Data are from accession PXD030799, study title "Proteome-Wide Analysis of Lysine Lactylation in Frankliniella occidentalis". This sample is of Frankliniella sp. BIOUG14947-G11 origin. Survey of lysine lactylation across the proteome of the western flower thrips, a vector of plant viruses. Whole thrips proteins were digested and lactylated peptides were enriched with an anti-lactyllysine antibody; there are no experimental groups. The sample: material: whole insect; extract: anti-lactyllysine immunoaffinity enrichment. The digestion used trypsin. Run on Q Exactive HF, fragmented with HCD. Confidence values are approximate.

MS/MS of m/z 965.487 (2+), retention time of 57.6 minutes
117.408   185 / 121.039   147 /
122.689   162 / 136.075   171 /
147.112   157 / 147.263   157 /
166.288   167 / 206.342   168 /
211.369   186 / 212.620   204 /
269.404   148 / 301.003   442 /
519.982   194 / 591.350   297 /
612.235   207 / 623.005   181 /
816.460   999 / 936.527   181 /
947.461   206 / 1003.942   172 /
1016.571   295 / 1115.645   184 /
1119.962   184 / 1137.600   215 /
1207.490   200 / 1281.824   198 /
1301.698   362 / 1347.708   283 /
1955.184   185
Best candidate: GGWDNVGEVK[+72.0211]PGAPTVFK
Conf.: 40%
Peak identities:
117.408   185 [?] / 121.039   147 [?] /
122.689   162 [?] / 136.075   171 [?] /
147.112   157 [y1] / 147.263   157 [?] /
166.288   167 [?] / 206.342   168 [?] /
211.369   186 [?] / 212.620   204 [?] /
269.404   148 [?] / 301.003   442 [?] /
519.982   194 [?] / 591.350   297 [y5] /
612.235   207 [b6-NH3] / 623.005   181 [?] /
816.460   999 [y8] / 936.527   181 [?] /
947.461   206 [?] / 1003.942   172 [?] /
1016.571   295 [y9] / 1115.645   184 [y10] /
1119.962   184 [?] / 1137.600   215 [?] /
1207.490   200 [?] / 1281.824   198 [?] /
1301.698   362 [y12] / 1347.708   283 [?] /
1955.184   185 [?]